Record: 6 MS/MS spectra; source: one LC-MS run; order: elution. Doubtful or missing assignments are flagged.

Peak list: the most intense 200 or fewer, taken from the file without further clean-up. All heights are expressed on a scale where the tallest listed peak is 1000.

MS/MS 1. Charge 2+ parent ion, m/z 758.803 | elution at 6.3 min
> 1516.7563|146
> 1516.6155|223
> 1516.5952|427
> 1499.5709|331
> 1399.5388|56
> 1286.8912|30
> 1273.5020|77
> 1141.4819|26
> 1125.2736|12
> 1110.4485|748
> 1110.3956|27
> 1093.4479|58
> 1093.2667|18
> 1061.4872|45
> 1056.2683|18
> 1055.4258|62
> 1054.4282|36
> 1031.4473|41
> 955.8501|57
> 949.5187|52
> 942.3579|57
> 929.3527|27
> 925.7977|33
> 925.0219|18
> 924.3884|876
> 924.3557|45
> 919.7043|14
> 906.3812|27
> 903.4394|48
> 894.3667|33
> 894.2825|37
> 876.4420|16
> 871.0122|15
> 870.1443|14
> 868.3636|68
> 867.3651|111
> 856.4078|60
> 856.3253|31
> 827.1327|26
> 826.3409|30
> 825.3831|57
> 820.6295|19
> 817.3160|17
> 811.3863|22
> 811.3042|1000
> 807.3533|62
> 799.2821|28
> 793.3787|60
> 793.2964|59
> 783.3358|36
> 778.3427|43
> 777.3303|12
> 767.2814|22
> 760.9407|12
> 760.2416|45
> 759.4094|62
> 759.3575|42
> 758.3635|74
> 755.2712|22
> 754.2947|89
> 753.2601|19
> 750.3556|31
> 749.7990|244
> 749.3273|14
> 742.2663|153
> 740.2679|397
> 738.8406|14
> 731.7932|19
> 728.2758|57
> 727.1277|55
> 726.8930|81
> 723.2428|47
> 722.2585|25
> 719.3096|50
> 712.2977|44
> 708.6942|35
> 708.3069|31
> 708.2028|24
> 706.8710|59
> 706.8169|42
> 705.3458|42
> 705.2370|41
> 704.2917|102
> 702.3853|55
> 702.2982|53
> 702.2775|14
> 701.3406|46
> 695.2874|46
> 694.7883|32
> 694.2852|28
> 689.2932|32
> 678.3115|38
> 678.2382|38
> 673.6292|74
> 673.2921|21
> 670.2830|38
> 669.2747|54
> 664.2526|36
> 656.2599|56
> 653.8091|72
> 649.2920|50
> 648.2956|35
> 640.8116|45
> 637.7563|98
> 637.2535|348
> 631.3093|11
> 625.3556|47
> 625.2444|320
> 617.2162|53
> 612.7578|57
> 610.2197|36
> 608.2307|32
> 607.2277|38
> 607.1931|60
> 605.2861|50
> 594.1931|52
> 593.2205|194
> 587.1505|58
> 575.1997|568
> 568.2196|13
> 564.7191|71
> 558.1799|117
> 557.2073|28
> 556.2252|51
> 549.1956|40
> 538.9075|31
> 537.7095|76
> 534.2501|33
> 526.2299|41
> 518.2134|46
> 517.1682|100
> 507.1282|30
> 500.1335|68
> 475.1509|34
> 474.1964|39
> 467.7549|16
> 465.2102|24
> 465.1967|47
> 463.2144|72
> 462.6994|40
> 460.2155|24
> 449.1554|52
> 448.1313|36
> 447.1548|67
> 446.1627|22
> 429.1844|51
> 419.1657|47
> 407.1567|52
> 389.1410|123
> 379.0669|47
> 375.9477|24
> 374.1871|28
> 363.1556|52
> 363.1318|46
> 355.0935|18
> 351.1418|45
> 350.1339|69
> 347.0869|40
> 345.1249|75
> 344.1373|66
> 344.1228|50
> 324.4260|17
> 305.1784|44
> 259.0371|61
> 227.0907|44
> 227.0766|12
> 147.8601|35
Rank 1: not identified

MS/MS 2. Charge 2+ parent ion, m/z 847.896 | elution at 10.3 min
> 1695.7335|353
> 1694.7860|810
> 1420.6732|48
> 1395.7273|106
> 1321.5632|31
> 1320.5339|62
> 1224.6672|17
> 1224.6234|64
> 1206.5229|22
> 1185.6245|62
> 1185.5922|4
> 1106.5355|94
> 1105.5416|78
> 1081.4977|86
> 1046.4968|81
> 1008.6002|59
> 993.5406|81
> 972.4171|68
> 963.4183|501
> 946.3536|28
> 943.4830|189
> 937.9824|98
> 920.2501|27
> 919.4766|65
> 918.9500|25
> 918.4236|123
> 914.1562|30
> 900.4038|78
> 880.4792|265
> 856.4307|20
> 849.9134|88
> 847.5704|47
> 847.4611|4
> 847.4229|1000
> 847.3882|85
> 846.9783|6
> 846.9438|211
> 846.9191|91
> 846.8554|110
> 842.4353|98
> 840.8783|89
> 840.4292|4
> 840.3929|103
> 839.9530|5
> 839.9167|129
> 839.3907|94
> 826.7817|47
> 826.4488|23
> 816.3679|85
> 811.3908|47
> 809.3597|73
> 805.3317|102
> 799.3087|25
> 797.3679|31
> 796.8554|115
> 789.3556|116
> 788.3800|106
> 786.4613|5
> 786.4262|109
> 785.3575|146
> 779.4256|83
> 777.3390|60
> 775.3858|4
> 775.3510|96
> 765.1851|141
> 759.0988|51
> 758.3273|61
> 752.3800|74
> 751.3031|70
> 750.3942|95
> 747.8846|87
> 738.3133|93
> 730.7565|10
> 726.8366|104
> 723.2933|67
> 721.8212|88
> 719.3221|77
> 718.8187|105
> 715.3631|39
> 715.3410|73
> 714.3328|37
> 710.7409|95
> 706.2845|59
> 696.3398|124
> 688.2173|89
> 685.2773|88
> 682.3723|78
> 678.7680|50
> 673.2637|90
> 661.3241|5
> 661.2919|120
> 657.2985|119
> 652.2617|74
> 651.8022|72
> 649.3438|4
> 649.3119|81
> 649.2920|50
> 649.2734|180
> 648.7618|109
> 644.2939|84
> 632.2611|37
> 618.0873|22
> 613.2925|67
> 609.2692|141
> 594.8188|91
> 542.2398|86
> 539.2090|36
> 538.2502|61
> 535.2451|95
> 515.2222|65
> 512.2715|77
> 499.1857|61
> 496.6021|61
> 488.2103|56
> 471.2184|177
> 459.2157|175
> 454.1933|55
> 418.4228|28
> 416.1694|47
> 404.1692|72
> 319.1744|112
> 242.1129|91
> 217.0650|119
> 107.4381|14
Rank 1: IFINNEWQNSESGR selected as M+1 (very weak); IFIN(deam)NEWQNSESGR (very weak)
The extra dalton could be deamidation or an isotope peak.
Assignments, assuming the first: 963.4183: y8, 319.1744: y3, 535.2451: y5, 900.4038: b7-NH3, 652.2617: y11-NH3++, 715.3410: b6-NH3 isotope, 1320.5339: y11, 777.3390: y7, 649.2920: y6, 632.2611: y6-NH3, 714.3328: b6-NH3, 1206.5229: y10

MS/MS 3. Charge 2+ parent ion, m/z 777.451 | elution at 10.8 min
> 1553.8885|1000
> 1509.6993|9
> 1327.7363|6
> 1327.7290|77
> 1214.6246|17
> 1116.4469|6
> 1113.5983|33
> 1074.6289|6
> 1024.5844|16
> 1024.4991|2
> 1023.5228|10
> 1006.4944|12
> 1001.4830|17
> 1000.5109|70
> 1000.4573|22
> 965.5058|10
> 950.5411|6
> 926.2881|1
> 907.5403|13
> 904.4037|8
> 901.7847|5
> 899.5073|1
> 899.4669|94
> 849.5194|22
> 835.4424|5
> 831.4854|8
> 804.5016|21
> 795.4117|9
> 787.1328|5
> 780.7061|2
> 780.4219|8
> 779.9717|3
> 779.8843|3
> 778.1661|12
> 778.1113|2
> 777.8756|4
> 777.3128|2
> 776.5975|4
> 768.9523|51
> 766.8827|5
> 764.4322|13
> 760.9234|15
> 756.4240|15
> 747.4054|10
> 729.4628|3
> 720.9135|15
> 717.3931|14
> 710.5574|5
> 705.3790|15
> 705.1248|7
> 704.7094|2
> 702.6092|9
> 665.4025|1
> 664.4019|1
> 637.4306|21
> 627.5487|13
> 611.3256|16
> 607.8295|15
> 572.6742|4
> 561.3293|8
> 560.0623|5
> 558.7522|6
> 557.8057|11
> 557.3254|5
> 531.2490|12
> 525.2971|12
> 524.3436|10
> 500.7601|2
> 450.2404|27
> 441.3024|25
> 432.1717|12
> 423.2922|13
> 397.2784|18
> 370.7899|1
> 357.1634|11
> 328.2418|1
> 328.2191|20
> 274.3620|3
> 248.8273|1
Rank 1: LILTLTH(cam)GSVVSTR (moderate)
Assignments: 1553.8885: parent, 899.4669: y8, 1327.7290: y12, 1000.5109: y9, 768.9523: parent-NH3++, 1113.5983: y10, 450.2404: y8++, 441.3024: b4, 849.5194: b7, 637.4306: b6-H2O, 1214.6246: y11, 705.3790: y7, 607.8295: y11++, 720.9135: y13++, 423.2922: b4-H2O, 561.3293: y5, 1074.6289: b10-H2O, 500.7601: y9++

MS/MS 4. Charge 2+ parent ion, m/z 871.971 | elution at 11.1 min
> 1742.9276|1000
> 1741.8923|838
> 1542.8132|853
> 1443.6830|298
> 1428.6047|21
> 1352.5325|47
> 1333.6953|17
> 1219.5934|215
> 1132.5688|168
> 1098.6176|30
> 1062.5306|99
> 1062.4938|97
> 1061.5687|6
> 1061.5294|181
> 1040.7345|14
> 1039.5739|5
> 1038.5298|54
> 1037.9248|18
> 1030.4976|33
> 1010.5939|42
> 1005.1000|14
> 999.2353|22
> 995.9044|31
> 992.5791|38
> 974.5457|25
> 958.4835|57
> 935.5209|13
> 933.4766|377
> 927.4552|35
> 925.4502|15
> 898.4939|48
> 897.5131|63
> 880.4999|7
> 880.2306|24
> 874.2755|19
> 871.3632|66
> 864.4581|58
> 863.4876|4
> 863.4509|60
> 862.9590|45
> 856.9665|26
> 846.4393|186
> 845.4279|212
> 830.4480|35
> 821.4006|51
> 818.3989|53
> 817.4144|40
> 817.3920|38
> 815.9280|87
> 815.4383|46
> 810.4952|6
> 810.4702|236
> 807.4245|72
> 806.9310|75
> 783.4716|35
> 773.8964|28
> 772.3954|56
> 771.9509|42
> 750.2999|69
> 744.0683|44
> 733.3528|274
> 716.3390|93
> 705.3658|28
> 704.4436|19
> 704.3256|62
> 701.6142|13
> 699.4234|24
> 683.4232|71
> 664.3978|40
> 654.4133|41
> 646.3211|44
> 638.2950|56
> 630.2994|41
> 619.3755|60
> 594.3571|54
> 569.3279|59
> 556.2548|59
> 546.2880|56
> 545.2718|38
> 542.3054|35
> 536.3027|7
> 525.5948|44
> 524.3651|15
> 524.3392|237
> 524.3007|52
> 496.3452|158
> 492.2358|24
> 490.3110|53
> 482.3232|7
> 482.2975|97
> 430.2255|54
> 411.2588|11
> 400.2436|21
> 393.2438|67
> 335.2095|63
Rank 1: ISPLLSAQSISTGNQAR (very strong)
Bond coverage: 11 of 16 | Protein match: Acrosin-binding protein (Acrbp, Q3V140) | Position in protein: 402-418 | Termini: one end was not made by the enzyme | Order taken from the database: P3-L4, G13-R17
Assignments: 1742.9276: parent, 1542.8132: y15, 933.4766: y9, 733.3528: y7, 524.3392: b5, 810.4702: b8, 1219.5934: y12, 1061.5294: y10, 1132.5688: y11, 496.3452: a5, 1062.5306: y10 isotope, 482.2975: internal PLLSA, 716.3390: y7-NH3, 806.9310: y16-NH3++, 393.2438: b4-H2O, 897.5131: b9, 863.4509: parent-NH3++, 815.4383: y16++, 862.9590: parent-H2O++, 646.3211: y6, 1010.5939: b10, 664.3978: b7-H2O, 545.2718: y5, 992.5791: b10-H2O, 411.2588: b4

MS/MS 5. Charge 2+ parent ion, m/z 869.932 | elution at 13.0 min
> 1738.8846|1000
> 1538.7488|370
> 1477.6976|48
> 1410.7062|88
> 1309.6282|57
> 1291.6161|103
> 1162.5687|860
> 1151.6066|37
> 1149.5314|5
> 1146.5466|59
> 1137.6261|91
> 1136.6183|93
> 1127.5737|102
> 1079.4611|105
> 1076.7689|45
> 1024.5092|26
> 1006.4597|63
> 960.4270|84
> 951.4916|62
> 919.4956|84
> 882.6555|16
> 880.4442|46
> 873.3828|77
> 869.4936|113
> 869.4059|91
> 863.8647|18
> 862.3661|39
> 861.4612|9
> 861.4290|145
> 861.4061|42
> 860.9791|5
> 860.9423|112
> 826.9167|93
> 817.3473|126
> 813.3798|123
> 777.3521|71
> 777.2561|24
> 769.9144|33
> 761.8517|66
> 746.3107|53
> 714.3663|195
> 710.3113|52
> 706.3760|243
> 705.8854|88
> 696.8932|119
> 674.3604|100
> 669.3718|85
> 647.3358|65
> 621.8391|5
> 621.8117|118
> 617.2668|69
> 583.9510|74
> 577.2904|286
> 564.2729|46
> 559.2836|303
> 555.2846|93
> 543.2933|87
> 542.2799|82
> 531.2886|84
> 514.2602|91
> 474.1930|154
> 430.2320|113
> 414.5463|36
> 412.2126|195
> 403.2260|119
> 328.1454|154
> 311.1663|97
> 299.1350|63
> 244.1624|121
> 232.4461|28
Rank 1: LSQTFPNADFAE(cam)ITK (very weak); LSQTFPNAD(cam)FAEITK (very weak)
The site of the modification is ambiguous.
Assignments, assuming the first: 1162.5687: y10, 1538.7488: y13, 559.2836: b5-H2O, 577.2904: b5, 412.2126: b4-H2O, 861.4290: parent-NH3++, 813.3798: y14++, 430.2320: b4, 860.9423: parent-H2O++, 1291.6161: y11-H2O, 674.3604: b6, 311.1663: b3-H2O, 1410.7062: y12, 951.4916: y8, 1309.6282: y11, 880.4442: y7

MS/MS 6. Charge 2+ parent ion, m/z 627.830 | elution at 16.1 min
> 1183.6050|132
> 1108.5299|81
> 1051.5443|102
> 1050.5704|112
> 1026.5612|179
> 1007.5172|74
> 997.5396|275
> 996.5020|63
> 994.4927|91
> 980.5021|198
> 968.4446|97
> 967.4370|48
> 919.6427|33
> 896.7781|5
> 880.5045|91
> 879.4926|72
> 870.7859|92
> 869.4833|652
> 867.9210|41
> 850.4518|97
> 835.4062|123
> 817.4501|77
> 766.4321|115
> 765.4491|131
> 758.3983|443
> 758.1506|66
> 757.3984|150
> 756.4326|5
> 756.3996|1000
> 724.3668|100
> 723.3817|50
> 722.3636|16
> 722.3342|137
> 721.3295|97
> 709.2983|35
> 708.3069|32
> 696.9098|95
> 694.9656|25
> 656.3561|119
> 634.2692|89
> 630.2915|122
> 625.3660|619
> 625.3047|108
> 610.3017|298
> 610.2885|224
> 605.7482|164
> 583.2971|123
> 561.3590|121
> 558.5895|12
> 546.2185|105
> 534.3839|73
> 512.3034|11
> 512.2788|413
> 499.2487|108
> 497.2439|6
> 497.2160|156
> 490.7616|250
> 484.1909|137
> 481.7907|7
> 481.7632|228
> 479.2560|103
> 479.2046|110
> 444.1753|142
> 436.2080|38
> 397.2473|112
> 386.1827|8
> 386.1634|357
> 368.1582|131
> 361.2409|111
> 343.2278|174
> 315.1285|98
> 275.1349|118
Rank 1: ADAQIMLDHLK (very strong)
Bond coverage: 8 of 10 | Protein match: Unconventional myosin-XVIIIa (Myo18a, Q9JMH9) | Position in protein: 1662-1672 | Termini: one end was not made by the enzyme | Order taken from the database: D2-A3, H9-L10
Assignments: 756.3996: y6, 869.4833: y7, 625.3660: y5, 512.2788: y4, 386.1634: b4, 997.5396: y8, 490.7616: y8-NH3++, 497.2160: internal MLDH, 757.3984: y6 isotope, 1183.6050: y10, 368.1582: b4-H2O, 583.2971: y10-H2O++, 630.2915: b6, 397.2473: y3, 1050.5704: y9-H2O, 499.2487: b5, 479.2560: internal LDHL, 1051.5443: y9-NH3, 315.1285: internal DAQ, 1108.5299: b10

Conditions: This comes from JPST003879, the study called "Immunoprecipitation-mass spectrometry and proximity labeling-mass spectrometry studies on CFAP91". The analysed material came from Mus musculus. Experimental condition: method: nanoLC-MS/MS, timsTOF Pro. Digestion protease: trypsin.